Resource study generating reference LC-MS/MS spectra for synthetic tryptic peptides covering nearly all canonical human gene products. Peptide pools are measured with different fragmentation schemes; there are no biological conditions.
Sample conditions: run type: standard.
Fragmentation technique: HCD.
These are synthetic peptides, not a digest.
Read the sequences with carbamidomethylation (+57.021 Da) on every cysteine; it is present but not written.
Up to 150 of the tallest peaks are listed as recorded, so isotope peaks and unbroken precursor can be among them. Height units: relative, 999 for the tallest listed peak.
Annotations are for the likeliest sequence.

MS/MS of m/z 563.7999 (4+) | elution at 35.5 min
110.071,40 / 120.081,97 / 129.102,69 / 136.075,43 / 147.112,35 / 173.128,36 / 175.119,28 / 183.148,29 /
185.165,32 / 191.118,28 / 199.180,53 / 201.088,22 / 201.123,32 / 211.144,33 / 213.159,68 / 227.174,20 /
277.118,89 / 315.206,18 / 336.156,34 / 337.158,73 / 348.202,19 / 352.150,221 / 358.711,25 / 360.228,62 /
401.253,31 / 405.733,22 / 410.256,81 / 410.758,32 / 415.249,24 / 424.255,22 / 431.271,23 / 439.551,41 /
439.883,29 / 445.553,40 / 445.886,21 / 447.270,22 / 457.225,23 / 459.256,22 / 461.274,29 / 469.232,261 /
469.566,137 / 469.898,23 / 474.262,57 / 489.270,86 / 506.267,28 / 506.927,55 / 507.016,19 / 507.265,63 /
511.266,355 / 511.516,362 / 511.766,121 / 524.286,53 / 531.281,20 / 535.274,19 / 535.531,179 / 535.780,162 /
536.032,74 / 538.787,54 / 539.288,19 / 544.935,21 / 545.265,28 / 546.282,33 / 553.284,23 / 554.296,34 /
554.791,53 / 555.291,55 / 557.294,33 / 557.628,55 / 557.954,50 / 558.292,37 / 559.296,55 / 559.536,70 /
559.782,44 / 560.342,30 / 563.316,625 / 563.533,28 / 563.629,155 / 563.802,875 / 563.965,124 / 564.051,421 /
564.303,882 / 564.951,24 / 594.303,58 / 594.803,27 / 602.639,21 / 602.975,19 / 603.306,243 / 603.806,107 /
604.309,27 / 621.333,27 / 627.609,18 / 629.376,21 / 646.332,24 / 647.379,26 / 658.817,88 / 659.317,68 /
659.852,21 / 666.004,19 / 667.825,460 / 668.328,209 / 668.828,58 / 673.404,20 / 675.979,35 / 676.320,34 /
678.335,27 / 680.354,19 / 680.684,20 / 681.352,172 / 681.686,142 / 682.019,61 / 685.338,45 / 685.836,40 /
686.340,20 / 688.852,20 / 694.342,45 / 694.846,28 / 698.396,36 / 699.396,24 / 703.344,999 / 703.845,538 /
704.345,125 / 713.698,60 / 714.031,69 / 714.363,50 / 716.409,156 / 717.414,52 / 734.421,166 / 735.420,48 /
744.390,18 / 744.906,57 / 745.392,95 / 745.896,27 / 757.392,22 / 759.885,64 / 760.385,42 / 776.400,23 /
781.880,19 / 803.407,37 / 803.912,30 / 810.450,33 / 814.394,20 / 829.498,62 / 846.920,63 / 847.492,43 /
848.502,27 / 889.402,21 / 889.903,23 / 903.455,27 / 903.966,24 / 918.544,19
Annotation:
175.119	y1
431.271	y3
673.404	y5
810.450	y6
405.733	y6²⁺
474.262	y7²⁺
538.787	y8²⁺
603.306	y9²⁺
667.825	y10²⁺
445.553	y10³⁺
703.344	y11²⁺
469.232	y11³⁺
759.885	y12²⁺
506.927	y12³⁺
803.407	y13²⁺
846.920	y14²⁺
903.455	y15²⁺
602.639	y15³⁺
681.352	y17³⁺
511.266	y17⁴⁺
713.698	y18³⁺
535.531	y18⁴⁺
211.144	b2
348.202	b3
447.270	b4
647.379	b6
734.421	b7
847.492	b8
424.255	b8²⁺
918.544	b9
594.303	y9-H2O²⁺
658.817	y10-H2O²⁺
694.342	y11-H2O²⁺
629.376	b6-H2O
716.409	b7-H2O
358.711	b7-H2O²⁺
829.498	b8-H2O
415.249	b8-H2O²⁺
183.148	a2
559.296	precursor-H2O⁴⁺
559.536	precursor-NH3⁴⁺
563.802	precursor⁴⁺
173.128	internal-LS-CO
185.165	internal-VL-CO
201.088	internal-AE
201.123	internal-LS
213.159	internal-VL
621.333	internal-PHVLSS
110.071	Imm-H
445.886	y10³⁺ 13C
469.566	y11³⁺ 13C
469.898	y11³⁺ 13C2
507.265	y12³⁺ 13C
511.516	y17⁴⁺ 13C
511.766	y17⁴⁺ 13C2
535.780	y18⁴⁺ 13C
536.032	y18⁴⁺ 13C2
539.288	y8²⁺ 13C
559.782	precursor-NH3⁴⁺ 13C
564.051	precursor⁴⁺ 13C
564.303	precursor⁴⁺ 13C2
594.803	y9-H2O²⁺ 13C
602.975	y15³⁺ 13C
603.806	y9²⁺ 13C
604.309	y9²⁺ 13C2
659.317	y10-H2O²⁺ 13C
668.328	y10²⁺ 13C
668.828	y10²⁺ 13C2
681.686	y17³⁺ 13C
682.019	y17³⁺ 13C2
694.846	y11-H2O²⁺ 13C
703.845	y11²⁺ 13C
704.345	y11²⁺ 13C2
714.031	y18³⁺ 13C
714.363	y18³⁺ 13C2
717.414	b7-H2O 13C
735.420	b7 13C
760.385	y12²⁺ 13C
803.912	y13²⁺ 13C
848.502	b8 13C
Interpretation: LPHVLSSIAEEEHHLEKQR [99%]
Mods: none | Chemical formula: C98H158N30O31 | Monoisotopic mass: 2251.1709 Da | Precursor mass error: -0.2 ppm | Explained intensity: 73% | Cleavages seen: 16 of 18 | Stretches of unproven order: L15-E16, K17-Q18